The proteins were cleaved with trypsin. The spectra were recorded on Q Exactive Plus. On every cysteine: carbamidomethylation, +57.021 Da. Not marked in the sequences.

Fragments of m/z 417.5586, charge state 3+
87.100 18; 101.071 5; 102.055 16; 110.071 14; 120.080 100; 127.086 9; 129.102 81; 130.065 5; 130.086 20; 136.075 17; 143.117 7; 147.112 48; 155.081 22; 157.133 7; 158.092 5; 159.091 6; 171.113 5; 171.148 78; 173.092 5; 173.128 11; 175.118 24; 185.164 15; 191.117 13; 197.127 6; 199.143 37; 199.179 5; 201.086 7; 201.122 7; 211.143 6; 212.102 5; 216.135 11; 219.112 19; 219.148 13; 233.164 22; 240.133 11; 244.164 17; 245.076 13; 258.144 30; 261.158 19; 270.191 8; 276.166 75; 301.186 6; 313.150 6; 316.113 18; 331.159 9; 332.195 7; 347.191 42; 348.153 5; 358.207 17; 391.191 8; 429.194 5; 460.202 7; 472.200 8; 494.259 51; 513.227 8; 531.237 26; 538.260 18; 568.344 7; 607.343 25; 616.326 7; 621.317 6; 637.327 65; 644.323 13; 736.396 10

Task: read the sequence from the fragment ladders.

Neutral precursor mass: 1249.654 Da, from m/z 417.5586 at charge 3+.

Starting from water plus a proton (19.018), the y series reads from the C-terminus:
y1 147.112: +128.094 = K
y3 347.191: +200.079 = perhaps A + E (order unknown)
y4 494.259: +147.068 = F
y5 607.343: +113.084 = L/I
Subtract the last y ion from the whole peptide (MH+): 643.32 = an unassigned stretch

In the b series, reading runs from the N-terminus and begins at a proton (1.007):
b2 216.135: +215.128 = perhaps K + S (order unknown)
b3 331.159: +115.024 = D
b4 460.202: +129.043 = E
b5 531.237: +71.035 = A
b6 644.323: +113.086 = L/I

Reading, N- to C-terminus: [215.128]DEALLF[200.079]K (unresolved stretches are given as masses). Mass does not tell L from I, so L stands for either.

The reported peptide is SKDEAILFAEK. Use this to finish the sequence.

SK weighs 215.127, for the gap of 215.128.
AE weighs 200.080, for the gap of 200.079.
The peptide's calculated mass is 1249.655 Da.

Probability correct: 0.99
What each peak is: 147.112 -> y1, 347.191 -> y3, 494.259 -> y4, 607.343 -> y5, 216.135 -> b2, 331.159 -> b3, 460.202 -> b4, 531.237 -> b5, 644.323 -> b6, 129.102 -> y1-18, 130.086 -> y1-17, 258.144 -> y2-18, 313.150 -> b3-18, 513.227 -> b5-18, 616.326 -> a6, 316.113 -> int DEA, 332.195 -> int LFA, 348.153 -> int FAE, 429.194 -> int DEAI, 102.055 -> immonium E, 120.080 -> immonium F